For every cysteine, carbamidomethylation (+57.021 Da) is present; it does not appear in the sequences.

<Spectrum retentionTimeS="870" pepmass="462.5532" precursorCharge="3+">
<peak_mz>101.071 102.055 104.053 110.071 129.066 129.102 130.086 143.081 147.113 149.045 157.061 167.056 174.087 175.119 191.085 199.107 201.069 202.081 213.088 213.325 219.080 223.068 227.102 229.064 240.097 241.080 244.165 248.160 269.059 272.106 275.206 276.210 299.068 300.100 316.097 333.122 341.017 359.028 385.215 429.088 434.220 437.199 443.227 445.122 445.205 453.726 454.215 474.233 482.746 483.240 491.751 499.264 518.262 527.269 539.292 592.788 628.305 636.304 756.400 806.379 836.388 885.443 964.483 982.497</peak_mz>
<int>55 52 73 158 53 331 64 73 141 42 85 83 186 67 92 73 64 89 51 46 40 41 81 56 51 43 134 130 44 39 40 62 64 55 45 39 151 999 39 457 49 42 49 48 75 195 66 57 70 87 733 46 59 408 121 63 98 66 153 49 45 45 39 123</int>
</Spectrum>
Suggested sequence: NSMAPEKENHTK
Estimated confidence: 99%
Lower-ranked matches: none close
PTMs: none
Elemental formula: C56H92N18O21S
Share of listed intensity explained: 52%
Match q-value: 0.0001
Protein match: Heme oxygenase 2 (Hmox2, O70252)
Protein positions: 17-28
Protein's organism: Mus musculus
Peaks accounted for: 491.751 = y8 2+; 527.269 = y9 2+; 129.102 = y1-H2O; 174.087 = a2; 110.071 = imm. H; 756.400 = y6; 147.113 = y1; 248.160 = y2; 982.497 = y8; 628.305 = y5; 191.085 = internal SM-CO; 202.081 = b2; 483.240 = y8-NH3 2+; 227.102 = internal PE; 104.053 = imm. M; 199.107 = internal PE-CO; 482.746 = y8-H2O 2+; 636.304 = y11 2+; 201.069 = internal SM-H2O; 130.086 = y1-NH3; 592.788 = y10 2+; 518.262 = y9-H2O 2+; 102.055 = imm. E; 434.220 = y7-H2O 2+; 443.227 = y7 2+; 499.264 = y4; 316.097 = b3-NH3; 885.443 = y7; 219.080 = internal SM; 385.215 = y3; 333.122 = b3; 964.483 = y8-H2O

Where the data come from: Organism of origin: Mus musculus. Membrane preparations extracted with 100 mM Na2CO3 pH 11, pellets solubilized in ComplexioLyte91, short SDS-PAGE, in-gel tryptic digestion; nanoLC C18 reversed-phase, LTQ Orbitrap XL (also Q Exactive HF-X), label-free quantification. Experimental condition: genotype: wild type; material: intestine; extract: integral membrane fraction (carbonate-extracted); time: adult. Protease for the digest: trypsin.